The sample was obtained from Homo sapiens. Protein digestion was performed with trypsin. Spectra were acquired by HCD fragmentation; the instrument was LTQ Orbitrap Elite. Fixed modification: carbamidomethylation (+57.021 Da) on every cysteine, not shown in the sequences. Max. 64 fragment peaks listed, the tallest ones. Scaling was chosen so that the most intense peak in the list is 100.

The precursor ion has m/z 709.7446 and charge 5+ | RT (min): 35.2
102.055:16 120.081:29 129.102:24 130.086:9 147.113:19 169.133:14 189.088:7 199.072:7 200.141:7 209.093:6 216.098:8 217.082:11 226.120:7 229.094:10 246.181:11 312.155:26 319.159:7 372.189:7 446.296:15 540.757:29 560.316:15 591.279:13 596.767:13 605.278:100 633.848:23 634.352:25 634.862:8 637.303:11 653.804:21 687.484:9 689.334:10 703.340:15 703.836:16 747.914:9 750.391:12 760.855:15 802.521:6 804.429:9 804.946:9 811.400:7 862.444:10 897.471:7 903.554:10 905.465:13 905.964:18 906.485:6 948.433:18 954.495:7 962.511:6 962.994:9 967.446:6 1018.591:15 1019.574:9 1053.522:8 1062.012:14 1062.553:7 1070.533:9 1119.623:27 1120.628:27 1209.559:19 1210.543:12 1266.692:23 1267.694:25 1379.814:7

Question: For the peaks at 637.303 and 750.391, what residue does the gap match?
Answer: The separation is 113.088, consistent with leucine or isoleucine (L/I) at residue mass 113.084.

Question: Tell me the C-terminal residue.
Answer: K (lysine).

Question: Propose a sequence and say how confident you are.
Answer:
- NKEQHLSENEPVDTNSDNNLFTDTDLKSIVK (almost certain)

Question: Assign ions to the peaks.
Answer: 147.113 -> y1; 246.181 -> y2; 446.296 -> y4; 687.484 -> y6; 903.554 -> y8; 1018.591 -> y9; 1119.623 -> y10; 560.316 -> y10^2+; 1266.692 -> y11; 633.848 -> y11^2+; 804.429 -> y14^2+; 905.465 -> y16^2+; 1070.533 -> y19^2+; 372.189 -> b3; 637.303 -> b5; 319.159 -> b5^2+; 750.391 -> b6; 540.757 -> b9^2+; 1209.559 -> b10; 605.278 -> b10^2+; 653.804 -> b11^2+; 703.340 -> b12^2+; 760.855 -> b13^2+; 129.102 -> y1-18; 130.086 -> y1-17; 1062.012 -> y19-17^2+; 226.120 -> b2-17; 596.767 -> b10-17^2+; 189.088 -> internal-SE-28; 199.072 -> internal-SE-18; 216.098 -> internal-TN; 217.082 -> internal-SE; 229.094 -> internal-NN; 312.155 -> internal-PVD; 102.055 -> imm. E; 120.081 -> imm. F; 634.352 -> y11^2+ iso1; 703.836 -> b12^2+ iso1; 905.964 -> y16^2+ iso1; 1120.628 -> y10 iso1; 1267.694 -> y11 iso1

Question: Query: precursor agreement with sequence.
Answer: The m/z calculates to 709.7466, so the error is -2.8 ppm.

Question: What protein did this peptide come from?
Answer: Nibrin (NBN, O60934), residues 503 to 533.

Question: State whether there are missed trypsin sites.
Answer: Missed cleavage count: 2; located after K2 and K27.